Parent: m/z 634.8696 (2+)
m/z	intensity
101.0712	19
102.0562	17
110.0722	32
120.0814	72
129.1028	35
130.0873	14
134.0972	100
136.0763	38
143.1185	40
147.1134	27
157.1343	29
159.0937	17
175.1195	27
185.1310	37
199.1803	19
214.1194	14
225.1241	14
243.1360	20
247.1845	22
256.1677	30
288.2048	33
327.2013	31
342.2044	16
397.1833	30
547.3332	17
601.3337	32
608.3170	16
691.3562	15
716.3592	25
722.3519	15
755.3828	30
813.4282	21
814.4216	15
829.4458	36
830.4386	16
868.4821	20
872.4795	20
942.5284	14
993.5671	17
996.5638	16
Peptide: IAAAILN[+0.9840]TPDLR
Confidence: very high, 99%
PTMs: deamidation on N7
Formula: C56H97N15O18
Theoretical neutral mass: 1267.7136 Da
Error: +8.7 ppm
Matched intensity: 31%
Backbone bonds with an ion: 8 of 11
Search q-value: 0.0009
Taxon: Homo sapiens
Fragment assignments:
a2	157.1343
y1	175.1195
b2	185.1310
internal AAA	214.1194
b3	256.1677
y2	288.2048
b4	327.2013
internal ILN[+0.9840]	342.2044
y5	601.3337
y6	716.3592
y7	829.4458
y8	942.5284

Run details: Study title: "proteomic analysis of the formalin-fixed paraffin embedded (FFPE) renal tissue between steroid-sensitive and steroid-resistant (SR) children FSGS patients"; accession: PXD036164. Sample organism: Homo sapiens. Conditions of this sample: material: kidney biopsy, formalin-fixed paraffin-embedded; clinical group: focal segmental glomerulosclerosis (children). The protease used was trypsin. MS/MS on Q Exactive HF, fragmentation by HCD.